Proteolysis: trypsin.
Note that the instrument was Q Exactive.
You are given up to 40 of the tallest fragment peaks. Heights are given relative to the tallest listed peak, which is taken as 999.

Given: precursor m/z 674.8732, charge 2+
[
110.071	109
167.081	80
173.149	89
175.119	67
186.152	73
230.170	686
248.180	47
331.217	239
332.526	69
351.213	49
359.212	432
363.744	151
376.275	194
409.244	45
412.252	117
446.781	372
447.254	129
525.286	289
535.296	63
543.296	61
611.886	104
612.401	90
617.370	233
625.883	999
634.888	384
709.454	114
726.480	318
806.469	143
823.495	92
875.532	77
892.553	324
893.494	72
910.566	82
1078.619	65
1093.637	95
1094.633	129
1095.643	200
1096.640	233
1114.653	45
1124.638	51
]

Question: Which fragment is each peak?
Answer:
376.275,y1 +K[+229.1629]
726.480,y4 +PPR
363.744,y4^2+
359.212,b1 +[+229.1629]-E
612.401,y3-17
709.454,y4-17
892.553,y6-98
446.781,y6-98^2+
525.286,b3-98
331.217,a1
625.883,precursor-98^2+
351.213,PPR internal
230.170,intact tag

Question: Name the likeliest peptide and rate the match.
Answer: {"[+229.1629]-EPS[+79.9663]PPRK[+229.1629]": 0.99}

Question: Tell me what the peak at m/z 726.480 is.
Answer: m/z 726.480: y4, the last 4 residues (PPRK), charge 1+.